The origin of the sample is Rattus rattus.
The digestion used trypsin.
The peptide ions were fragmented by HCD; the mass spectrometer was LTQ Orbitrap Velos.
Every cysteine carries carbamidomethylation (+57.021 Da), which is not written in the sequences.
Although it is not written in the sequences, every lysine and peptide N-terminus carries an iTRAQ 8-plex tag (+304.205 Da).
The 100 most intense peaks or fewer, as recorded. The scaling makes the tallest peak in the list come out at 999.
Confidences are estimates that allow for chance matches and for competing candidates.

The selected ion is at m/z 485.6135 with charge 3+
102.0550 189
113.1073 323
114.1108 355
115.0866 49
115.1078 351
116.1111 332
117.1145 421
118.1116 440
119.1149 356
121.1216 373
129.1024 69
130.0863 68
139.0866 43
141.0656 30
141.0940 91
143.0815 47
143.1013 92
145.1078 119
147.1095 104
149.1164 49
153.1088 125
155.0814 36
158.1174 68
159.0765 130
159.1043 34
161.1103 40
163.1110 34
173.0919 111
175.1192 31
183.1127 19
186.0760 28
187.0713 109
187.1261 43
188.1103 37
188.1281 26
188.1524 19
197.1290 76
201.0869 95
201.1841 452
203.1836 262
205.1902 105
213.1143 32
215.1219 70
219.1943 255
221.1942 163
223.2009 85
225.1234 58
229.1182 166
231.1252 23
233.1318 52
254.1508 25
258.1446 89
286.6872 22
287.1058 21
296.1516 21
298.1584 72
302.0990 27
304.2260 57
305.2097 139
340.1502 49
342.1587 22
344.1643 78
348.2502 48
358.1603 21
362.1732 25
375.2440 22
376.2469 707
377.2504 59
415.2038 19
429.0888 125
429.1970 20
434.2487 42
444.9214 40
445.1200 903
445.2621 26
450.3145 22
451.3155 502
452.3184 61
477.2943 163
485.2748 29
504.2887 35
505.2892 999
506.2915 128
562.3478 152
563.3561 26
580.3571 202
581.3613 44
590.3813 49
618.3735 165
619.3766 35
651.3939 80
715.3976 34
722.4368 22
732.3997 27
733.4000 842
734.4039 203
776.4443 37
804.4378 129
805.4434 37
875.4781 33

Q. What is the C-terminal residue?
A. Lysine [K].

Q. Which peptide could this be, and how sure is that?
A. AELDAAEK (prob. 99%)

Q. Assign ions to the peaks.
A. Imm-E 102.0550, tag reporter 113.1073, tag reporter 114.1108, AA-28 internal 115.0866, tag reporter 115.1078, tag reporter 116.1111, tag reporter 117.1145, tag reporter 118.1116, tag reporter 119.1149, tag reporter 121.1216, AA internal 143.0815, DA-28 internal 159.0765, AE-28 internal 173.0919, DA internal 187.0713, AE internal 201.0869, LD internal 229.1182, intact tag 305.2097, ELD-18 internal 340.1502, a1 348.2502, ELD internal 358.1603, b1 376.2469, b1+i 377.2504, ELDA internal 429.1970, y1 451.3155, y1+i 452.3184, a2 477.2943, b2 505.2892, b2+i 506.2915, y2-18 562.3478, y2-18+i 563.3561, y2 580.3571, y2+i 581.3613, a3 590.3813, b3 618.3735, b3+i 619.3766, y3 651.3939, y4 722.4368, b4 733.4000, b4+i 734.4039, a5 776.4443, b5 804.4378, b5+i 805.4434, b6 875.4781